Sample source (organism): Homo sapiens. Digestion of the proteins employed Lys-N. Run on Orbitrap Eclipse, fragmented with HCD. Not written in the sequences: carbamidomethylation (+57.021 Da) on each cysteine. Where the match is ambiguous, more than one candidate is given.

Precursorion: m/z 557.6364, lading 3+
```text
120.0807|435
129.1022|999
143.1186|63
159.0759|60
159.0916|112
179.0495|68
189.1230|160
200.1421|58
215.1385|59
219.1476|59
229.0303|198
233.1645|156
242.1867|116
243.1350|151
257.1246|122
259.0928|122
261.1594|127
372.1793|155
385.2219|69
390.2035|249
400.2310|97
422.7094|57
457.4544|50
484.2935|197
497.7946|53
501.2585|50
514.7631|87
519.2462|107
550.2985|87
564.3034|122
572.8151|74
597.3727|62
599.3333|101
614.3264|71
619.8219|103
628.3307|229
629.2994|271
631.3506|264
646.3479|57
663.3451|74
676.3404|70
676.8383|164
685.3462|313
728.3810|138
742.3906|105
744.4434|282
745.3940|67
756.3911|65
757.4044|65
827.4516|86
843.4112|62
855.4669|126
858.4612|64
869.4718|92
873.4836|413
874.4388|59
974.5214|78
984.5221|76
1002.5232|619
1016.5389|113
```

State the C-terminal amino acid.
Valine, i.e. V.

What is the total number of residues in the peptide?
Residues: 15.

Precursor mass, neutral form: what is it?
1669.887 Da, found by subtracting 1.00728 from the m/z and multiplying the difference by 3.

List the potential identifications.
KLLEDKN[Deamidated]GEVQNLAV
Est. probability: 95%
Also possible: none close

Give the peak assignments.
ion	m/z
y2	189.1230
b2	242.1867
b9++	514.7631
b10++	564.3034
b5	599.3333
b11-NH3++	619.8219
b11++	628.3307
b12-H2O++	676.3404
b12-NH3++	676.8383
b12++	685.3462

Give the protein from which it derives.
Cullin-associated NEDD8-dissociated protein 1 (CAND1, Q86VP6), residues 55 to 69.

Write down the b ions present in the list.
b2, b5, b9, b10, b11 and b12.

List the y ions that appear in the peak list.
y2.